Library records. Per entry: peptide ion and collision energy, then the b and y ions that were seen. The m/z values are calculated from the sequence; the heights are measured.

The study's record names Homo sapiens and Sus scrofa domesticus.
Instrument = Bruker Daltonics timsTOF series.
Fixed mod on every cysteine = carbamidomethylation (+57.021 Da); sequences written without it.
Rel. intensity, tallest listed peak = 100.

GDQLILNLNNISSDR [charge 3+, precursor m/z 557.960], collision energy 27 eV
(301.114 37) [b3+]
(414.198 30) [b4+]
(464.210 100) [y4+]
(527.282 27) [b5+]
(573.299 75) [y10++]
(577.294 34) [y5+]
(629.841 71) [y11++]
(691.337 40) [y6+]
(754.409 58) [b7+]
(805.380 49) [y7+]
(867.493 27) [b8+]
(918.464 38) [y8+]
(1032.507 45) [y9+]
(1095.579 57) [b10+]

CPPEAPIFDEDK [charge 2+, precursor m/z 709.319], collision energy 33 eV
(355.143 84) [b3+]
(391.182 79) [y3+]
(484.186 64) [b4+]
(506.209 81) [y4+]
(555.223 100) [b5+]
(653.278 77) [y5+]
(765.360 67) [b7+]
(863.415 69) [y7+]
(934.452 40) [y8+]
(1160.547 75) [y10+]

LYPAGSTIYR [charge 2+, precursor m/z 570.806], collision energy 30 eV
(277.155 10) [b2+]
(445.245 17) [b4+]
(451.266 18) [y3+]
(552.314 12) [y4+]
(639.346 8) [y5+]
(690.346 9) [b7+]
(696.367 33) [y6+]
(767.405 55) [y7+]
(864.457 100) [y8+]
(1027.521 10) [y9+]

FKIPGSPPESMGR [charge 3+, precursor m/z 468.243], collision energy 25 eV
(232.140 59) [y2+]
(387.184 58) [y7++]
(389.255 42) [b3+]
(450.213 81) [y4+]
(507.737 51) [y10++]
(543.329 13) [b5+]
(564.279 32) [y11++]
(579.255 56) [y5+]
(628.327 24) [y12++]
(630.361 43) [b6+]
(676.308 100) [y6+]
(773.361 54) [y7+]
(917.415 24) [y9+]
(1014.467 23) [y10+]

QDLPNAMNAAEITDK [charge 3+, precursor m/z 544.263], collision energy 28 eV
(244.093 44) [b2+]
(262.140 49) [y2+]
(357.177 41) [b3+]
(363.187 62) [y3+]
(454.230 42) [b4+]
(476.271 55) [y4+]
(568.273 30) [b5+]
(605.314 39) [y5+]
(639.310 100) [b6+]
(676.351 40) [y6+]
(747.388 31) [y7+]
(770.350 40) [b7+]
(861.431 38) [y8+]
(884.393 14) [b8+]
(1026.467 19) [b10+]

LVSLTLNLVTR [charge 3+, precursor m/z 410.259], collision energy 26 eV
(276.167 51) [y2+]
(375.235 52) [y3+]
(413.276 46) [b4+]
(488.319 61) [y4+]
(514.324 100) [b5+]
(602.362 44) [y5+]
(627.408 51) [b6+]
(715.446 41) [y6+]
(816.494 40) [y7+]
(854.535 49) [b8+]
(929.578 37) [y8+]

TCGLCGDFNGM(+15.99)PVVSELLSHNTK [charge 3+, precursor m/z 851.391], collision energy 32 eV
(319.107 49) [b3+]
(432.191 34) [b4+]
(499.262 86) [y4+]
(662.367 61) [y12++]
(764.270 26) [b7+]
(812.462 52) [y7+]
(911.339 38) [b8+]
(941.505 41) [y8+]
(952.465 95) [y17++]
(1028.537 35) [y9+]
(1060.991 88) [y19++]
(1146.043 100) [y21++]
(1153.006 19) [b21++]
(1323.727 55) [y12+]

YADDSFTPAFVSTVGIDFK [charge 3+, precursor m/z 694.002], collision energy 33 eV
(294.181 100) [y2+]
(409.208 83) [y3+]
(552.194 10) [b5+]
(579.314 67) [y5+]
(678.382 73) [y6+]
(800.310 75) [b7+]
(866.462 51) [y8+]
(965.530 56) [y9+]
(968.400 27) [b9+]
(1112.599 24) [y10+]

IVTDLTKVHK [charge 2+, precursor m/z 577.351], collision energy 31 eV
(511.335 88) [y4+]
(542.318 86) [b5+]
(612.383 100) [y5+]
(725.467 100) [y6+]
(840.494 14) [y7+]
(870.529 52) [b8+]
(941.541 44) [y8+]
(1007.588 66) [b9+]
(1040.610 55) [y9+]

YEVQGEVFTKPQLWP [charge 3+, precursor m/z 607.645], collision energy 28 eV
(293.113 78) [b2+]
(302.150 70) [y2+]
(392.182 78) [b3+]
(520.240 55) [b4+]
(577.262 52) [b5+]
(639.822 73) [b11++]
(703.851 68) [b12++]
(706.304 24) [b6+]
(760.393 70) [b13++]
(805.373 100) [b7+]
(869.488 53) [y7+]
(952.441 25) [b8+]

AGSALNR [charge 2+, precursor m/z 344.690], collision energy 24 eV
(216.098 83) [b3+]
(289.162 53) [y2+]
(402.246 100) [y3+]
(473.283 43) [y4+]
(560.315 66) [y5+]
(617.337 100) [y6+]

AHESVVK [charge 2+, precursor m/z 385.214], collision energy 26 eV
(209.103 74) [b2+]
(246.181 77) [y2+]
(338.146 100) [b3+]
(425.178 76) [b4+]
(432.282 37) [y4+]
(524.246 52) [b5+]
(561.324 65) [y5+]